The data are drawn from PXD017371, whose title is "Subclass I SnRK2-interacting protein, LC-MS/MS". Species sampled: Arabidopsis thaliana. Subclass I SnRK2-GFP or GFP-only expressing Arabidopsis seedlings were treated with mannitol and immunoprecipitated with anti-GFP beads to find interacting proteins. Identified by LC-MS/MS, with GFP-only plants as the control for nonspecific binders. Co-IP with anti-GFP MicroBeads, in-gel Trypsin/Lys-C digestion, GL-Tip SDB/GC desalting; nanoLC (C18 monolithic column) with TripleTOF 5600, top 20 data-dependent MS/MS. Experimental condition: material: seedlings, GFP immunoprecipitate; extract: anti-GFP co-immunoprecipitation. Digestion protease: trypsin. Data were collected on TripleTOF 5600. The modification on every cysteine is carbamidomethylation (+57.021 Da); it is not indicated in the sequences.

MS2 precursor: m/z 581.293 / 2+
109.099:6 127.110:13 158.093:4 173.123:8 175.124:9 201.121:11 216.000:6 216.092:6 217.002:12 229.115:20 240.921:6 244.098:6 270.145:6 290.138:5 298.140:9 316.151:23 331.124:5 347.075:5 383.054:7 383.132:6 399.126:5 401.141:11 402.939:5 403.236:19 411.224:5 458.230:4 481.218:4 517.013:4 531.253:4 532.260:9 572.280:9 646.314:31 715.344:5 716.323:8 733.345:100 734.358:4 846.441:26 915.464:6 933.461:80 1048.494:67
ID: IDSLSNEIDR
How sure: 99%
Chemical formula: C47H80N14O20 | Monoisotopic mass: 1160.5673 Da | Intensity explained: 75% | Neutral mass: 1160.571 Da
Peak identities: 158.093 [y1-17]; 201.121 [a2]; 229.115 [b2]; 298.140 [b3-18]; 316.151 [b3]; 331.124 [int. SNE]; 403.236 [y3]; 411.224 [b4-18]; 458.230 [y8-18^2]; 572.280 [prec-18^2]; 646.314 [y5]; 715.344 [y6-18]; 716.323 [y6-17]; 733.345 [y6]; 846.441 [y7]; 915.464 [y8-18]; 933.461 [y8]; 1048.494 [y9]